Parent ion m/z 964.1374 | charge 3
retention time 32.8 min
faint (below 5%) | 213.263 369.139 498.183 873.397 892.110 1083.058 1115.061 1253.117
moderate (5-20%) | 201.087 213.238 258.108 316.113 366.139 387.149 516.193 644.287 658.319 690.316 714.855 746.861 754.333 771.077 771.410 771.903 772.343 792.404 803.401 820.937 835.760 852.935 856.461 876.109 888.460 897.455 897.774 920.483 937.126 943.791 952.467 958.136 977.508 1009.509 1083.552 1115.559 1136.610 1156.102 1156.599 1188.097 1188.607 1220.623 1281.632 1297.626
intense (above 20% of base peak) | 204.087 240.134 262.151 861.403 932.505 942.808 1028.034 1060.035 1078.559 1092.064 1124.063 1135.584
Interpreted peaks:
y2	262.15
y8	861.40
y12^2+	690.32
y13^2+	746.86
y14^2+	803.40
y15^2+	852.94
y16^2+	888.46
y18^2+	1009.51
y19^2+	1060.04
y20^2+	1124.06
y21^2+	1188.10
b2	201.09
b3	258.11
b4	387.15
b5	516.19
b6	644.29
b7	772.34
b8	873.40
y12-64^2+	658.32
y15-64^2+	820.94
y16-64^2+	856.46
y18-64^2+	977.51
y19-64^2+	1028.03
y20-64^2+	1092.06
y20-18^2+	1115.06
y20-17^2+	1115.56
y21-64^2+	1156.10
b4-18	369.14
b5-18	498.18
b7-18	754.33
b20-18^2+	1083.55
p-64^3+	942.81
p-18^3+	958.14
int. EGE	316.11
y21-64^2+ 13C	1156.60
y21^2+ 13C	1188.61
Best hit: AEGEEKQTNQAVLISM[Oxidation]QRPGSQTESR, probability 0.99
Mods: oxidation on M16 | Chemical formula: C116H196N38O46S | Precursor mass error: +0.6 ppm | Cleavages seen: 14 of 25 | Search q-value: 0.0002 | Protein match: Uncharacterized protein (DPMN_108715, A0A9D4K9F4) | Protein positions: 925-950 | Stretches of unproven order: A1-E2, N9-Q10, S15-R18, P19-E24, S25-R26

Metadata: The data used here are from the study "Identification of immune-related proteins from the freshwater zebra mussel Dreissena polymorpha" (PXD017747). Organism(s): Dreissena polymorpha. Peptides were produced with trypsin as the protease. Mass spectrometer: Q Exactive HF.